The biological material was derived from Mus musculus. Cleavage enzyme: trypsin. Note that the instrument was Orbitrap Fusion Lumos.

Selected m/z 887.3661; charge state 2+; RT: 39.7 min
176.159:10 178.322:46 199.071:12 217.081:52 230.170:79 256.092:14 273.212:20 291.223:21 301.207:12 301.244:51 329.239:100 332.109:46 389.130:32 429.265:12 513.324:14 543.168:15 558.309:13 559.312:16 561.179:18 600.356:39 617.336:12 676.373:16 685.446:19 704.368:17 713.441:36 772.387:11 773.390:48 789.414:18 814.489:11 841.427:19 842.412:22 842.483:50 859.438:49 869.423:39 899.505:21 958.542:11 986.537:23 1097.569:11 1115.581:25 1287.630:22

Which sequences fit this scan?
1) (tmt)-VPSSLEGSEGDGDT(ph)D (almost certain, 99%)

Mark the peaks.
217.081 -> y2-H3PO4 | 230.170 -> cleaved tag | 301.244 -> a1 | 329.239 -> b1 | 332.109 -> y3-H3PO4 | 389.130 -> y4-H3PO4 | 513.324 -> b3 | 561.179 -> y6-H3PO4 | 600.356 -> b4 | 685.446 -> a5 | 713.441 -> b5 | 814.489 -> a6 | 842.483 -> b6 | 899.505 -> b7 | 958.542 -> a8 | 986.537 -> b8 | 1097.569 -> b9-H2O | 1115.581 -> b9 | 1287.630 -> b11

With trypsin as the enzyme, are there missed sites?
There are none.